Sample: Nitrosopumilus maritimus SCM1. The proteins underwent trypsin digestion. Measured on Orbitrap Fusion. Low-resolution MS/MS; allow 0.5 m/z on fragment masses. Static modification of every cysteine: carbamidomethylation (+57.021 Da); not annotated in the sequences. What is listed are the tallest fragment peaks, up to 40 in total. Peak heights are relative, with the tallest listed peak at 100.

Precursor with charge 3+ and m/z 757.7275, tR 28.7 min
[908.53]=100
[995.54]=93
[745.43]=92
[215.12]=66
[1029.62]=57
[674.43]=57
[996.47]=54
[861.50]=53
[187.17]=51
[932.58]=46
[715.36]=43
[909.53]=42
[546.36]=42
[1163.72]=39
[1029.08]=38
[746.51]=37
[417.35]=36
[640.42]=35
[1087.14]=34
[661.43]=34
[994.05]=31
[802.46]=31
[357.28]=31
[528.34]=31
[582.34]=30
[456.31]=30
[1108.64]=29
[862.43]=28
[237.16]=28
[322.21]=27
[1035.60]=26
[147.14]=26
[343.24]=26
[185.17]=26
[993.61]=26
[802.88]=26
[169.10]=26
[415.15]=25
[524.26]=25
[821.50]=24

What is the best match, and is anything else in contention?
VDAGLVIHETQLSYAQEGNVK
Est. probability: 99%
Competing matches: n/a

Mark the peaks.
147.14 y1, 187.17 a2, 215.12 b2, 343.24 b4, 417.35 y4, 456.31 b5, 546.36 y5, 582.34 b11^2, 674.43 y6, 745.43 y7, 746.51 y7 isotope, 802.46 y14^2, 908.53 y8, 909.53 y8 isotope, 993.61 y18^2, 995.54 y9, 996.47 y9 isotope, 1029.08 y19^2, 1035.60 b10, 1108.64 y10, 1163.72 b11

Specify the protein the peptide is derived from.
1,4-dihydroxy-6-naphtoate synthase (mqnD, A9A4F3), residues 139 to 159.

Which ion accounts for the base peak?
Assignment for m/z 908.53: y8, i.e. the last 8 residues (YAQEGNVK), charge 1+.